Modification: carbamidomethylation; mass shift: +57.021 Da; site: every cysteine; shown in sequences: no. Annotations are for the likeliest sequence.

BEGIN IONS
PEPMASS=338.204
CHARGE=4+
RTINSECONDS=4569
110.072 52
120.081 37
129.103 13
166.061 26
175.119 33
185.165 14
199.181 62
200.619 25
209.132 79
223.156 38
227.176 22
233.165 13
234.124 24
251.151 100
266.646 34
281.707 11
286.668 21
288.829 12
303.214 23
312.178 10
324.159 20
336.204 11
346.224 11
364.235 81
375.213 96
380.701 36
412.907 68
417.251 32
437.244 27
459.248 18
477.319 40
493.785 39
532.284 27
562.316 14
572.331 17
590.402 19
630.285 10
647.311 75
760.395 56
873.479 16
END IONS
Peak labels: 175.119 y1 +R; 303.214 y2 +K; 209.132 y3^2+ +N; 532.284 y4 +D; 266.646 y4^2+; 647.311 y5 +D; 324.159 y5^2+; 760.395 y6 +I; 380.701 y6^2+; 873.479 y7 +I; 437.244 y7^2+; 493.785 y8^2+ +I; 562.316 y9^2+ +H; 375.213 y9^3+; 412.907 y10^3+ +L; 227.176 b2 +LL; 364.235 b3 +H; 477.319 b4 +I; 590.402 b5 +I; 200.619 y3-NH3^2+; 630.285 y5-NH3; 346.224 b3-H2O; 199.181 a2; 223.156 internal-LH-CO; 251.151 internal-LH; 110.072 Imm-H
What it could be:
1) LLHIIIDDNKR, 99%
PTMs: none
Monoisotopic mass: 1348.7827 Da
Matched intensity: 81%
Bond coverage: 10 of 10
Protein: Condensin complex subunit 3 (NCAPG, Q9BPX3)

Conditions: organism=Homo sapiens. Experimental condition: material: glioblastoma cell line cells. Fragmentation | HCD.